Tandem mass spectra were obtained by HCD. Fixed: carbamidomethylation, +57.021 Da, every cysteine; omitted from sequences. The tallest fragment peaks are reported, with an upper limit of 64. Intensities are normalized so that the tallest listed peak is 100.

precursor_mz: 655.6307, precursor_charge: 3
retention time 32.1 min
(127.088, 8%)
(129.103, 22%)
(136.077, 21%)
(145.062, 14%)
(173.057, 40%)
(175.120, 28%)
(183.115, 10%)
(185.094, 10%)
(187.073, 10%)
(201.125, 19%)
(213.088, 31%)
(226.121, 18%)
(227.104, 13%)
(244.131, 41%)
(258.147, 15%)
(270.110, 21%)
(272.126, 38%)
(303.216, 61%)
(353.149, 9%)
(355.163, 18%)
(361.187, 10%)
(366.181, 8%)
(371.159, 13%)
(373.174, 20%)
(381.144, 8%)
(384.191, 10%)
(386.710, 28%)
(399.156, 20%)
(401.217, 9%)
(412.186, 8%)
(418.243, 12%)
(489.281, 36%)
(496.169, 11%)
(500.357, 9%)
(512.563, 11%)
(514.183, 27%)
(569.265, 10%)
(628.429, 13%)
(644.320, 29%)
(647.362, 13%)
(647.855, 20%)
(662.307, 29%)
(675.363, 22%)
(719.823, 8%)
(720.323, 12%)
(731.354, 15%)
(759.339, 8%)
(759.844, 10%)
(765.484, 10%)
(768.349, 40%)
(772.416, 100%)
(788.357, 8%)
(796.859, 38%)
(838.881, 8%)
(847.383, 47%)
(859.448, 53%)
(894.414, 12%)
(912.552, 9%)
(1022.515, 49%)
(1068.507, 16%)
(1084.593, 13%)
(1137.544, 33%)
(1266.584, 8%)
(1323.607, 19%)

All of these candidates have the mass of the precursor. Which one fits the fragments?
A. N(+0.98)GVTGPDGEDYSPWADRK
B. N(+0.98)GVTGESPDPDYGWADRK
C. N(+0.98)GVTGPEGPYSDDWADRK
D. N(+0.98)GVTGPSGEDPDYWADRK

A. Totals of matched b and y ions: 19 for A, 10 for B, 11 for C and 11 for D.

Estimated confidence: 99%
Peak labels: {"129.103": "y1-18", "136.077": "Y immonium", "145.062": "a2", "173.057": "b2", "183.115": "internal VT-18", "185.094": "internal SP", "187.073": "internal GE", "201.125": "internal VT", "213.088": "internal PD", "244.131": "a3", "258.147": "internal GVT", "270.110": "internal GPD", "272.126": "b3", "303.216": "y2", "355.163": "b4-18", "371.159": "internal TGPD", "373.174": "b4", "386.710": "y6(2+)", "399.156": "internal PDGE", "401.217": "y3-17", "412.186": "b5-18", "418.243": "y3", "489.281": "y4", "514.183": "internal PDGED", "662.307": "y11(2+)", "675.363": "y5", "719.823": "y12(2+)", "720.323": "y12(2+)+i", "759.339": "y13-18(2+)", "759.844": "y13-18(2+)+i", "768.349": "y13(2+)", "772.416": "y6", "796.859": "y14(2+)", "847.383": "y15(2+)", "859.448": "y7", "1022.515": "y8", "1137.544": "y9", "1266.584": "y10", "1323.607": "y11"}